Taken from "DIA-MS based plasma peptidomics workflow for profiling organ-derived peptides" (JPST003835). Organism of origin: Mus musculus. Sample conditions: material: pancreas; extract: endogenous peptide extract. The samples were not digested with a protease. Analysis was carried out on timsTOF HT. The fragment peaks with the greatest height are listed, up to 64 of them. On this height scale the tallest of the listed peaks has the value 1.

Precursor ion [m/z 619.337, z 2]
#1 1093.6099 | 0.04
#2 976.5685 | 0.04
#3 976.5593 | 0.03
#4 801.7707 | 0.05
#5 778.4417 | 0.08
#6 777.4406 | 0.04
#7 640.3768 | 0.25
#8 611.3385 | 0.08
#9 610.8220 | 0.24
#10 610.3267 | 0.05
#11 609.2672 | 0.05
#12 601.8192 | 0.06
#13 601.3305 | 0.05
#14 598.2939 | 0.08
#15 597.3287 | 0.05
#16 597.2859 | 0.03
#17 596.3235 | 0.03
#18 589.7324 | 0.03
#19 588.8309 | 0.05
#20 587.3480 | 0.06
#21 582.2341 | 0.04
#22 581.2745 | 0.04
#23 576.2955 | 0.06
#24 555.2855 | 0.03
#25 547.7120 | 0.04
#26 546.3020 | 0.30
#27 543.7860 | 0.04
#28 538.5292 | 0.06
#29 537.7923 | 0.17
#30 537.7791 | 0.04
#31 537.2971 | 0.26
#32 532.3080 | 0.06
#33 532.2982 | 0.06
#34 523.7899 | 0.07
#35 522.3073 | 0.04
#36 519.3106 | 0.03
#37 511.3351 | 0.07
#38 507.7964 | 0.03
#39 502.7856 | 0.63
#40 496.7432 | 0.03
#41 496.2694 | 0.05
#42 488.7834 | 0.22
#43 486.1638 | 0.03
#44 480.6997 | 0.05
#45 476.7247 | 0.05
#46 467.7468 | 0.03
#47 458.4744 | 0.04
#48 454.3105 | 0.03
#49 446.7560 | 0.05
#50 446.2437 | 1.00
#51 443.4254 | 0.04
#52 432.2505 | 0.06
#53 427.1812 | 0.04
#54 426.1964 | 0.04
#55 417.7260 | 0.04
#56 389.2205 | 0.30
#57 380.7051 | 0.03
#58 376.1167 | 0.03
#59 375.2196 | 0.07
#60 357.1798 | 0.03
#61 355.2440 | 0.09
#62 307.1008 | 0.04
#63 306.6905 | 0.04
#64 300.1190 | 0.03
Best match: RVVVGEHNLSQ, probability 99%
Modifications: none; Elemental formula: C52H88N18O17; Monoisotopic mass: 1236.6575 Da; Backbone bonds with an ion: 8 of 10; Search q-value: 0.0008; Protein match: Chymotrypsin-like elastase family member 1 (Cela1, Q91X79); Position in protein: 80-90; Observed mass: 1236.659 Da
Identified fragments: 598.2939 y5, 355.2440 b3, 454.3105 b4, 511.3351 b5, 640.3768 b6, 777.4406 b7, 389.2205 b7++, 446.2437 b8++, 502.7856 b9++, 546.3020 b10++, 380.7051 b7-NH3++, 537.2971 b10-H2O++, 537.7923 b10-NH3++, 610.3267 precursor-H2O++, 610.8220 precursor-NH3++